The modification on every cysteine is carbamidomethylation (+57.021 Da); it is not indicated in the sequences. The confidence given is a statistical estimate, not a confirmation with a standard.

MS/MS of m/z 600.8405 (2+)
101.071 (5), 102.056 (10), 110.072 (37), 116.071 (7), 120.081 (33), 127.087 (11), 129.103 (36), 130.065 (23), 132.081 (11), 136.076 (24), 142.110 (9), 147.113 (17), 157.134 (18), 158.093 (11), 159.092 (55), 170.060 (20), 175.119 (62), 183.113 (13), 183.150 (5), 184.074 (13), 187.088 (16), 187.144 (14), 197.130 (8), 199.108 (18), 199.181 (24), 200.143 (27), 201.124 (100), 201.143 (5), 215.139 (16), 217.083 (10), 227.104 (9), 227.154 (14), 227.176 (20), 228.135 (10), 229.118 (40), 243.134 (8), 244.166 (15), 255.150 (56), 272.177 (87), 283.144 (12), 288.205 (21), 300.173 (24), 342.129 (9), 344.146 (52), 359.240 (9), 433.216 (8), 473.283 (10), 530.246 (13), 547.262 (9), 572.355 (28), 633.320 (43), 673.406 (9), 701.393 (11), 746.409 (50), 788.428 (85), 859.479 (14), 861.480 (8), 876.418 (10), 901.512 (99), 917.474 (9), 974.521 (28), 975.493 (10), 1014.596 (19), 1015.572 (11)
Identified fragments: 175.119 is y1 +R; 473.283 is y4 +QVA; 572.355 is y5 +V; 701.393 is y6 +E; 788.428 is y7 +S; 901.512 is y8 +L; 1014.596 is y9 +L; 300.173 is b2 +WL; 158.093 is y1-NH3; 272.177 is a2; 101.071 is Q immonium; 102.056 is E immonium; 159.092 is W immonium
Likeliest peptide: WLLSEVQVAR
Posterior probability: 0.99
Other possibilities: nothing close
Modified residues: none | Monoisotopic mass: 1199.6663 Da | Precursor mass error: +0.2 ppm | Explained intensity: 33% | Bonds covered: 7 of 9 | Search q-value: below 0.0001 | Source protein: 60S ribosomal export protein NMD3 (NCU08663, Q7S8P0) | Precursor neutral mass: 1199.666 Da | Stretches of unproven order: Q7-A9

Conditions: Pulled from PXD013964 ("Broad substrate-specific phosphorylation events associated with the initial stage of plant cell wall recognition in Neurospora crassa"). Organism(s): Neurospora crassa. Experimental condition: strain: FGSC 2489; genotype: wild type; medium: Vogel's salts, pre-grown on 2% sucrose; treatment: D-xylose; dose: 2 mM; time: 2 minute. Protein digestion was performed with trypsin. Acquisition was done on Q Exactive.